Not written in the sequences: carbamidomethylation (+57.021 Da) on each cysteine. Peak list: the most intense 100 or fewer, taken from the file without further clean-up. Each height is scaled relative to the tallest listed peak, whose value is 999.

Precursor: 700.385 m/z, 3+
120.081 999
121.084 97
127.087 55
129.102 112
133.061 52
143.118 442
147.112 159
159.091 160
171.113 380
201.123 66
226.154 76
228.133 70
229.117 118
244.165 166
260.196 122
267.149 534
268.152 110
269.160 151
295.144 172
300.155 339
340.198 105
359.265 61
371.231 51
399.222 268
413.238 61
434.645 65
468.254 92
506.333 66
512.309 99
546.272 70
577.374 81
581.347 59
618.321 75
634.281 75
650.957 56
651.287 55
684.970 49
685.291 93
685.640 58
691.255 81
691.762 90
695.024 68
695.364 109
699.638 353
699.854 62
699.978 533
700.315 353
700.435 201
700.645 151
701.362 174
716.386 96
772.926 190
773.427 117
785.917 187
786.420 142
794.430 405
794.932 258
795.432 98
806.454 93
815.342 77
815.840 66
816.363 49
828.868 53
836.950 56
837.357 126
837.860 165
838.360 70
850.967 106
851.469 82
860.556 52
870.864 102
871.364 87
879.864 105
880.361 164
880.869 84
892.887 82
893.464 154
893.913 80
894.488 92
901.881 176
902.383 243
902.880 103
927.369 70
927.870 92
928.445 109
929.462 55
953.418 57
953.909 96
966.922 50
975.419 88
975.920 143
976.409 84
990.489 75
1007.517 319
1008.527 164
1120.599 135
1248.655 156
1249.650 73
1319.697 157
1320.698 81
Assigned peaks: imm(F) = 120.081; imm(F) M+1 = 121.084; y1-18 = 129.102; a2 = 143.118; y1 = 147.112; b2 = 171.113; VE-28 internal = 201.123; LN internal = 228.133; VE internal = 229.117; y2 = 260.196; PK(carb) internal = 269.160; b3 = 300.155; PK(carb)A internal = 340.198; y3 = 359.265; a4 = 371.231; b4 = 399.222; PK(carb)AGA internal = 468.254; y4 = 506.333; b5 = 512.309; y5 = 577.374; y15-17^2 = 785.917; y15-17^2 M+1 = 786.420; y15^2 = 794.430; y15^2 M+1 = 794.932; y15^2 M+2 = 795.432; y7 = 806.454; y16^2 = 850.967; y16^2 M+1 = 851.469; y8 = 893.464; y9-17 = 990.489; y9 = 1007.517; y9 M+1 = 1008.527; y10 = 1120.599; y12 = 1248.655; y12 M+1 = 1249.650; y13 = 1319.697; y13 M+1 = 1320.698
Call: AVEVLPK(carb)AGALNSNDAFVLK
Match confidence: 90%
Calculated monoisotopic mass: 2098.1423 Da
Cleavages seen: 15 of 19
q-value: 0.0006
Protein: Gelsolin (GSN, P06396)
Position in protein: 578-597
Species: Homo sapiens

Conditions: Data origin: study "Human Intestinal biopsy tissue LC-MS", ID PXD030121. The analysed material came from Homo sapiens. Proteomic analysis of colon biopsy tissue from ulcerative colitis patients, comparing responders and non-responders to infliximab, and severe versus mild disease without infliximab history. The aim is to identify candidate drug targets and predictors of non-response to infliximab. Experimental condition: material: colon biopsy tissue; clinical group: severe ulcerative colitis; treatment: none (no infliximab history). Cleaved with trypsin. Instrument and fragmentation method: Orbitrap Exploris 480, HCD.